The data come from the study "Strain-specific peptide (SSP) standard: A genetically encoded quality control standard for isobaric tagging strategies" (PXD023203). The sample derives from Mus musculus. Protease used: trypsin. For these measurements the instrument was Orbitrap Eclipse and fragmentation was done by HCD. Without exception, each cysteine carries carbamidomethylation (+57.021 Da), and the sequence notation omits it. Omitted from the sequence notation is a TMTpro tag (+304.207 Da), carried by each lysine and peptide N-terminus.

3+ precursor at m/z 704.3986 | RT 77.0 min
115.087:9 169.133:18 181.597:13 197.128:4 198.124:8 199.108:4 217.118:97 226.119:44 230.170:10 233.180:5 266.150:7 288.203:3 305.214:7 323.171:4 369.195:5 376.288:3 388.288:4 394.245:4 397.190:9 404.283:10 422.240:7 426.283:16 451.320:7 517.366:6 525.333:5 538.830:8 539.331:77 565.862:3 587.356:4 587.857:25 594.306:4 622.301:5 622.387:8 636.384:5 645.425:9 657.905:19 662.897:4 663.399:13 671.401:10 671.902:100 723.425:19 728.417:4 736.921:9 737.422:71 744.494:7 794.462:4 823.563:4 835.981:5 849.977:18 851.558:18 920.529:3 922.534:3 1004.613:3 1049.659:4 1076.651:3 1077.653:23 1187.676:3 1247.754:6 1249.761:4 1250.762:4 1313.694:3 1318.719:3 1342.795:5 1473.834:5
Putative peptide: GGKPEPPAMPQPVPT (99%)
Modifications: only the fixed ones
Formula: C83[13C]14H157N19[15N]4O26S
Mass error: -0.1 ppm
Intensity explained: 71%
Bonds covered: 8 of 14
Source protein: Small ribosomal subunit protein uS3 (Rps3, P62908)
Taxon: Mus musculus
Observed mass: 2110.174 Da
Residues whose order the peaks leave open: G1-K3, P4-E5, P10-Q11, P12-V13, P14-T15
Ion assignments:
  217.118 y_2
  851.558 b_3
  426.283 b_3 2+
  1077.653 b_5
  539.331 b_5 2+
  587.857 b_6 2+
  636.384 b_7 2+
  1342.795 b_8
  671.902 b_8 2+
  1473.834 b_9
  737.422 b_9 2+
  849.977 b_11 2+
  199.108 y_2-H2O
  662.897 b_8-H2O 2+
  728.417 b_9-H2O 2+
  823.563 a_3
  1049.659 a_5
  169.133 internal-PV-CO
  197.128 internal-PV
  198.124 internal-PQ-CO
  226.119 internal-PQ
  266.150 internal-PPA
  323.171 internal-PQP
  397.190 internal-PPAM
  422.240 internal-PQPV
  622.301 internal-PPAMPQ
  305.214 tag ion